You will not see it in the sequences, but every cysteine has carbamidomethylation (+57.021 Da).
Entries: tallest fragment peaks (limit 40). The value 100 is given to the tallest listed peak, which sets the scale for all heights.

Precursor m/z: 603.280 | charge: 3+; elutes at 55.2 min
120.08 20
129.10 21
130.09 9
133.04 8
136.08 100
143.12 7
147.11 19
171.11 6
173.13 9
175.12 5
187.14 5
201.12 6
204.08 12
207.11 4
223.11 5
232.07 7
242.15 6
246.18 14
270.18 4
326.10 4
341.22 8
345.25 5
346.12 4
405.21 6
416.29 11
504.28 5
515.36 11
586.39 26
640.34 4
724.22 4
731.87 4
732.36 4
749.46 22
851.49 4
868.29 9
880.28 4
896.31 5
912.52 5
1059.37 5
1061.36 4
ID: CANPGEASSYYAVAVVK, carrying a sodium ion in place of a proton (+21.982 Da) at an undetermined site
Assignment confidence: high
Protein: Serotransferrin (C3TVB1)
Protein's organism: Dicentrarchus labrax
Precursor neutral mass: 1806.818 Da
Fragment annotation: 136.08 [Imm-Y]; 586.39 [y6+]; 749.46 [y7+]; 129.10 [y1-H2O+]; 147.11 [y1+]; 246.18 [y2+]; 204.08 [a2+]; 515.36 [y5+]; 416.29 [y4+]; 173.13 [y3++]; 130.09 [y1-NH3+]; 133.04 [a1+]; 341.22 [internal AVAV]; 232.07 [b2+]; 143.12 [internal AV-CO]; 405.21 [internal YAVA]; 242.15 [internal AVA]; 171.11 [internal AV]; 345.25 [y3+]; 896.31 [b9+]; 1059.37 [b10+]; 912.52 [y8+]; 346.12 [b3+]; 270.18 [internal VAV]; 731.87 [y14++]

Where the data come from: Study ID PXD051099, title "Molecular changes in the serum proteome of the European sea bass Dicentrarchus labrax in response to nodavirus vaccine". The sample under study is from Dicentrarchus labrax. The digestion used trypsin. Run on Orbitrap Exploris 480.